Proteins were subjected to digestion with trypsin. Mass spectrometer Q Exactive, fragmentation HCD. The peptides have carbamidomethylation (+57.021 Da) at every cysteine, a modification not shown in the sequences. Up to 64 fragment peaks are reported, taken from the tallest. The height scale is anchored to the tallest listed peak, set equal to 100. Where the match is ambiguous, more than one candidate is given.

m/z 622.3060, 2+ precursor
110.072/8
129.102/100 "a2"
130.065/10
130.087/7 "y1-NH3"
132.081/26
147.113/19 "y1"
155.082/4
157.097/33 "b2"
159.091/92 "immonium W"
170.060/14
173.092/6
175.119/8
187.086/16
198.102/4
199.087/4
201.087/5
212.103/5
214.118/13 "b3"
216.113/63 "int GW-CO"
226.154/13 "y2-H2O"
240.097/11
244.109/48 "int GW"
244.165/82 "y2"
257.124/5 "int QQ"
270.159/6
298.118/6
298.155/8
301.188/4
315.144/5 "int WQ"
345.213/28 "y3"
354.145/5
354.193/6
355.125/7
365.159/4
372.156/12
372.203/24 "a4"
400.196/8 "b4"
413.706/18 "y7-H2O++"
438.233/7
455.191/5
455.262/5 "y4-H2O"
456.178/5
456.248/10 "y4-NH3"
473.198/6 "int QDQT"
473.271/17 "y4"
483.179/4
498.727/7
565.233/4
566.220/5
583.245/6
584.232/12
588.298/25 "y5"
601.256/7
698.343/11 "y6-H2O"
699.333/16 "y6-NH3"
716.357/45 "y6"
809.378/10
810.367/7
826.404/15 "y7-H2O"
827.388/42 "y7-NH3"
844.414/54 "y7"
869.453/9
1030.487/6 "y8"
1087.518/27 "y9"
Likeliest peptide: GVGWQQDQTPK [0.99]
Mods: none; Formula: C54H82N16O18; Calculated monoisotopic mass: 1242.5993 Da; Precursor mass error: -1.5 ppm; Cleavages seen: 9 of 10; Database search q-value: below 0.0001; Neutral mass: 1242.597 Da; Order taken from the database: G1-V2